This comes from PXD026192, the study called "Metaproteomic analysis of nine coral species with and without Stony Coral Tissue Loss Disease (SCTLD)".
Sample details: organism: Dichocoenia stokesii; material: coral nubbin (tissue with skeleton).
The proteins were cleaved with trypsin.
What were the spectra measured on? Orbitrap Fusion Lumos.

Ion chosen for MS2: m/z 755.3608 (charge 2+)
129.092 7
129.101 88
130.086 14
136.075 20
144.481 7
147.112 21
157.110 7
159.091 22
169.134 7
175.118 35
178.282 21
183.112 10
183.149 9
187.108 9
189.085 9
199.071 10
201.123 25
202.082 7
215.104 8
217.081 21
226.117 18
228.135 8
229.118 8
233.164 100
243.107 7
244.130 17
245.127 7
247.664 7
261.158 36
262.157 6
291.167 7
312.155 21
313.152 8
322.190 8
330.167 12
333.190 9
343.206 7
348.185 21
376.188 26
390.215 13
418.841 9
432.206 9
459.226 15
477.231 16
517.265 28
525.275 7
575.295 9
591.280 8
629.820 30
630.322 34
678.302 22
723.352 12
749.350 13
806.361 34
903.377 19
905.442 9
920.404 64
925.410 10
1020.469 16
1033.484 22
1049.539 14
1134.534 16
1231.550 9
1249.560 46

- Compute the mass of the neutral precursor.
  1508.707 Da = 2 × (m/z − 1.00728).

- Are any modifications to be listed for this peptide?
  No reportable modification.

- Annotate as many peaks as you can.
  129.101  y1-H2O
130.086  y1-NH3
136.075  imm(Y)
147.112  y1
187.108  a2
215.104  b2
244.130  y2-NH3
261.158  y2
459.226  b4-H2O
477.231  b4
591.280  b5
749.350  b7
905.442  b9
1033.484  b10
1231.550  b12-H2O
1249.560  b12

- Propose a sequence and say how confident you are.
  DVYVNGTVGQDTNK - good

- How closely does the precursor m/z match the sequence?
  The calculated m/z equals 755.3626; accordingly, the error equals -2.4 ppm.

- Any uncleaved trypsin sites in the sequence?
  The peptide contains none.

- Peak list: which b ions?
  b2, b4, b5, b7, b9, b10 and b12.

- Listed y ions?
  y1 and y2.